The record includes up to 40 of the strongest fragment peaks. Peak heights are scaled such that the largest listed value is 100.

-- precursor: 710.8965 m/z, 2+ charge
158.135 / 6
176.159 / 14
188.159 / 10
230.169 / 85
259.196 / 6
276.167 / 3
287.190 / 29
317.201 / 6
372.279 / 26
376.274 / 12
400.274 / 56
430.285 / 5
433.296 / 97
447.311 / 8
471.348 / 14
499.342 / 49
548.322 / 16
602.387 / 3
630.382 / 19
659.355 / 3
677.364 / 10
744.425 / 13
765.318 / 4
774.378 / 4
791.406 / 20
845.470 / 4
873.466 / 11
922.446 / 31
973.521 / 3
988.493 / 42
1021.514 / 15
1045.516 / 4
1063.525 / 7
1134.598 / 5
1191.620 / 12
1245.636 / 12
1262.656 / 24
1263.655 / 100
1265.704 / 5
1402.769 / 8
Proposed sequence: (tmt)-GLVMNEDGK(tmt) [99%]
Elemental formula: C55[13C]8H107N13[15N]2O19S
Theoretical neutral mass: 1419.7797 Da
Precursor error: -0.9 ppm
Species: Nematostella vectensis
Measured neutral mass: 1419.778 Da
Ion assignments:
* 376.274 = y1
* 433.296 = y2
* 548.322 = y3
* 677.364 = y4
* 791.406 = y5
* 922.446 = y6
* 1021.514 = y7
* 1134.598 = y8
* 287.190 = b1
* 400.274 = b2
* 499.342 = b3
* 630.382 = b4
* 744.425 = b5
* 873.466 = b6
* 988.493 = b7
* 1045.516 = b8
* 659.355 = y4-H2O
* 774.378 = y5-NH3
* 259.196 = a1
* 372.279 = a2
* 471.348 = a3
* 602.387 = a4
* 845.470 = a6
* 230.169 = tag ion

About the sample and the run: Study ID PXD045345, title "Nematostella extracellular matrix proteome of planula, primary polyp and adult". This sample is of Nematostella vectensis origin. Cleavage enzyme: trypsin. Instrument | Q Exactive.